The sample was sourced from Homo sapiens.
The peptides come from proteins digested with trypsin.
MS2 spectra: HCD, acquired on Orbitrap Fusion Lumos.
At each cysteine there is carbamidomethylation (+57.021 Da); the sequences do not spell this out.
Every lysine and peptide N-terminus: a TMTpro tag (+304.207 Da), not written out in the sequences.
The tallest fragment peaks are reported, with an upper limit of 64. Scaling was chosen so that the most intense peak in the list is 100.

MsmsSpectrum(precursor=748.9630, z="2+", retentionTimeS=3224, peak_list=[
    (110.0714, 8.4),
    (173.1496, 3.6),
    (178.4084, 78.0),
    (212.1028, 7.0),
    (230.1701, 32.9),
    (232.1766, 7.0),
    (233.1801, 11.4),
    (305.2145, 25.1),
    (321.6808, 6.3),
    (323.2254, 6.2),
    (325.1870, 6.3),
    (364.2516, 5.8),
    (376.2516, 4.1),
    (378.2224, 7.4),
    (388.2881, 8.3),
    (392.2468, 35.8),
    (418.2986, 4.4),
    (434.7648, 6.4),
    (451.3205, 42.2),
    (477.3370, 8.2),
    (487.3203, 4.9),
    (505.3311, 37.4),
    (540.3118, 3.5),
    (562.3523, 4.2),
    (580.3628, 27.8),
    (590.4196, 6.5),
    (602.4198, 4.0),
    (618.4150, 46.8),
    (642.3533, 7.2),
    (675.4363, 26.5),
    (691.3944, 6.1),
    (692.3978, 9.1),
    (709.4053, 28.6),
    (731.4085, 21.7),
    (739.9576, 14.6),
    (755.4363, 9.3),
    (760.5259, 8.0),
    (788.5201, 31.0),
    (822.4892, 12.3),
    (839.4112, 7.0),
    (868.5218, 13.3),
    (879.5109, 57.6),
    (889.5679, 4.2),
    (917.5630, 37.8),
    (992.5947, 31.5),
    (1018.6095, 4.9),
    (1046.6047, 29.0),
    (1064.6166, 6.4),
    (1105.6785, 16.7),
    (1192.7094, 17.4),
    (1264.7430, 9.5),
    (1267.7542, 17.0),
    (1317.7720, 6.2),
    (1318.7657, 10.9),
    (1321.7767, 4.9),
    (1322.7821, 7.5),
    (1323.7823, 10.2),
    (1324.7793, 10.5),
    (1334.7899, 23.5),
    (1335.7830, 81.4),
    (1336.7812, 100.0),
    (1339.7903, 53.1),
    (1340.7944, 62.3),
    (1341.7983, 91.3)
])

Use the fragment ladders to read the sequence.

The precursor, m/z 748.9630 with charge state 2+, has neutral mass 1495.911 Da.

Reading the y ions from the C-terminus, with water plus a proton (19.018) as the start:
y1 451.3205: +432.3027 = K(+304.21)
y2 580.3628: +129.0423 = E
y3 709.4053: +129.0425 = E
y4 822.4892: +113.0839 = L/I
y5 879.5109: +57.0217 = G
y6 992.5947: +113.0838 = L/I
y7 1105.6785: +113.0838 = L/I
Subtract the last y ion from the whole peptide (MH+): 391.24 = S with the terminal +304.21

b series, reading in from the N-terminus, initial value a proton (1.007):
b1 392.2468: +391.2395 = S with the terminal +304.21
b2 505.3311: +113.0843 = L/I
b3 618.4150: +113.0839 = L/I
b4 675.4363: +57.0213 = G
b5 788.5201: +113.0838 = L/I
b6 917.5630: +129.0429 = E
b7 1046.6047: +129.0417 = E
Step from the final b ion to the whole peptide (MH+ - H2O): 432.30 = K(+304.21)

The assignment is SLLGLEEK, and calculation gives its mass as 1495.911 Da. The ladders do not distinguish L from I.

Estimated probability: 99%
Fragment ions: 305.2145 (whole tag), 364.2516 (a1), 392.2468 (b1), 451.3205 (y1), 477.3370 (a2), 487.3203 (b2-H2O), 505.3311 (b2), 562.3523 (y2-H2O), 580.3628 (y2), 590.4196 (a3), 618.4150 (b3), 675.4363 (b4), 691.3944 (y3-H2O), 709.4053 (y3), 739.9576 (precursor-H2O^2+), 760.5259 (a5), 788.5201 (b5), 822.4892 (y4), 879.5109 (y5), 889.5679 (a6), 917.5630 (b6), 992.5947 (y6), 1018.6095 (a7), 1046.6047 (b7), 1105.6785 (y7)